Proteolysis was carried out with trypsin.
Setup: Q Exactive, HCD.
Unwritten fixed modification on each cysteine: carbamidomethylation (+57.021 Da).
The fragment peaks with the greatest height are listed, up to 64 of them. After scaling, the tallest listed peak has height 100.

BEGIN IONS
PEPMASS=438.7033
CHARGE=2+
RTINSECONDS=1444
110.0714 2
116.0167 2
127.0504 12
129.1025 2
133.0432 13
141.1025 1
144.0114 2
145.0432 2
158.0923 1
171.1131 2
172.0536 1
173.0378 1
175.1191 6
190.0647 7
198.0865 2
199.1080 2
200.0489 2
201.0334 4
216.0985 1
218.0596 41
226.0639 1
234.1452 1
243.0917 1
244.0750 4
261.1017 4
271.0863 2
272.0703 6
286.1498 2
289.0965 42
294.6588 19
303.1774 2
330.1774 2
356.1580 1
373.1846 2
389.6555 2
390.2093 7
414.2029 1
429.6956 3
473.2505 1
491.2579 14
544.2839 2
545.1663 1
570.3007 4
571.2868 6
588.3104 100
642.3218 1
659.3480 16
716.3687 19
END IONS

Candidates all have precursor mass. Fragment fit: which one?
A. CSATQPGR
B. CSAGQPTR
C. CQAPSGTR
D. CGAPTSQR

The peptide is CGAPTSQR (D). Matched fragment ions of the b and y series: 2 for A, 2 for B, 5 for C and 11 for D.

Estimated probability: 0.99
Annotation:
133.04 → a1
158.09 → y1-17
171.11 → internal PT-28
175.12 → y1
190.06 → a2
198.09 → internal SQ-18
199.11 → internal PT
200.05 → b2-18
216.10 → internal SQ
218.06 → b2
261.10 → a3
271.09 → b3-18
286.15 → y2-17
289.10 → b3
294.66 → y5(2+)
303.18 → y2
330.18 → y6(2+)
373.18 → y3-17
390.21 → y3
429.70 → prec-18(2+)
473.25 → y4-18
491.26 → y4
570.30 → y5-18
571.29 → y5-17
588.31 → y5
642.32 → y6-17
659.35 → y6
716.37 → y7